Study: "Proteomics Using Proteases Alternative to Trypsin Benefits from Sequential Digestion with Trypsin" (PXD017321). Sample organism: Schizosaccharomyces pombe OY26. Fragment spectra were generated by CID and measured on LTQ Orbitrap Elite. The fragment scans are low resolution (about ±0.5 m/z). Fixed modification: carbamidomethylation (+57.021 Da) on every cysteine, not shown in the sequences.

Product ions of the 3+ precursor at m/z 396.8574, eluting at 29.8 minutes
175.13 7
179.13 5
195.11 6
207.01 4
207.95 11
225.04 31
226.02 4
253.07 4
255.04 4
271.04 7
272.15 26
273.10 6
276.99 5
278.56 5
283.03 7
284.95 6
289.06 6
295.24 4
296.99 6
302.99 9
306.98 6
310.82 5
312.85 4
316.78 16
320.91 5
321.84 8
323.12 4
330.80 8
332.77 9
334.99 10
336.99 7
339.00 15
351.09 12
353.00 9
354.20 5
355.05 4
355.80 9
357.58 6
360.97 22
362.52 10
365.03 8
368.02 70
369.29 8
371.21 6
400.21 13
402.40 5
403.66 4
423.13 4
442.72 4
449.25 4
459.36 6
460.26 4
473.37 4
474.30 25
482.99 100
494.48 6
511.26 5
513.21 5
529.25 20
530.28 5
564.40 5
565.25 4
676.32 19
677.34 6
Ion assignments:
y1 +R 175.13
y2 +P 272.15
y3 +Q 400.21
y4 +E 529.25
y5 +F 676.32
y7++ +CK 482.99
y8+++ +H 368.02
b2 +SH 225.04
b4 +CK 513.21
b5-H2O++ 321.84
y5++ or b8+++ 339.00
y4 isotope 530.28
y5 isotope 677.34
Hits:
- SHCKFEQPR (prob. 99%)
PTMs: only the fixed ones
Formula: C50H77N17O15S
Error: -0.2 ppm
Explained intensity: 48%
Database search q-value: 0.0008
Order not fixed by the main ion series: C3-K4